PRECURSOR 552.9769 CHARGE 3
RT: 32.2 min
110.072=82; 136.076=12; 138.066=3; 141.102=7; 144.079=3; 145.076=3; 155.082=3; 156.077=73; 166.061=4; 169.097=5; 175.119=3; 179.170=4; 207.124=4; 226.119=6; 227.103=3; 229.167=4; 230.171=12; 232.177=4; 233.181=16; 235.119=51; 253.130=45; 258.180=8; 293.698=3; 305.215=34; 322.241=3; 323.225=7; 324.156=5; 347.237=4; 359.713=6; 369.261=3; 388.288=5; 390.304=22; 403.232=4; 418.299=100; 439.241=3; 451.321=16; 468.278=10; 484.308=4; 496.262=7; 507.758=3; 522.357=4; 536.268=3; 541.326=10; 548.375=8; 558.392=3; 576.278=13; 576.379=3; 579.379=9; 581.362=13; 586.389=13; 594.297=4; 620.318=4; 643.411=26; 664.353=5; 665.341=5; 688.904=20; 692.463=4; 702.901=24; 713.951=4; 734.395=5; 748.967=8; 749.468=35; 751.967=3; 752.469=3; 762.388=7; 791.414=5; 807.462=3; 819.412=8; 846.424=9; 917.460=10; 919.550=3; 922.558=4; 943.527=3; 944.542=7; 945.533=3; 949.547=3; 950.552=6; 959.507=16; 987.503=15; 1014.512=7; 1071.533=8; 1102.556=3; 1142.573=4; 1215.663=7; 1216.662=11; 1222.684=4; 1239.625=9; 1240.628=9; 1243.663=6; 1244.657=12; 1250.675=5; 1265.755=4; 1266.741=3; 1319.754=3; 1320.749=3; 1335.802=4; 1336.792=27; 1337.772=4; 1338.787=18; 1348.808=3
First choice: [TMTpro]-LPAGPANRPPEPH (prob. 0.99)
PTMs: a TMTpro tag on the N-terminus; Chemical formula: C68[13C]7H118N20[15N]2O20; Calculated monoisotopic mass: 1655.9068 Da; Intensity explained: 55%; Cleavages seen: 9 of 12; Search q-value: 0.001; Protein match: Msx2-interacting protein (SPEN, Q96T58); Order not fixed by the main ion series: N7-R8, P9-E11
Peak assignments: 110.07 is Imm-H, 138.07 is y1-18, 141.10 is PA-28 internal, 155.08 is GP internal, 156.08 is y1, 169.10 is PA internal, 226.12 is PAG internal, 227.10 is PE internal, 235.12 is y2-18, 253.13 is y2, 305.22 is intact tag, 324.16 is PPE internal, 390.30 is a1, 418.30 is b1, 439.24 is PANR internal, 507.76 is y9^2+, 536.27 is y10^2+, 541.33 is b8^2+, 558.39 is a3, 576.28 is y5, 586.39 is b3, 620.32 is y12^2+, 643.41 is b4, 702.90 is b11^2+, 846.42 is y7, 917.46 is y8, 1014.51 is y9, 1071.53 is y10, 1142.57 is y11, 1239.63 is y12, 1240.63 is y12 iso1

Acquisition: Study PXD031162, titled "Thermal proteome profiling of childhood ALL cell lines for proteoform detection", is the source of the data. Species sampled: Homo sapiens. Cells heated 3 min at 8 temperatures (41–63 °C), freeze-thaw lysis, soluble fraction digested with Lys-C/trypsin, TMTpro 16-plex labeled (two cell lines per set), HiRIEF fractionation (pI 3-10), nanoLC C18 on Q Exactive HF, DDA top5 HCD. Sample details: material: cells; health: childhood B cell precursor acute lymphoblastic leukemia; extract: soluble protein after heat treatment; fraction: 55. The proteins were cleaved with trypsin. These are HCD spectra acquired on Q Exactive HF.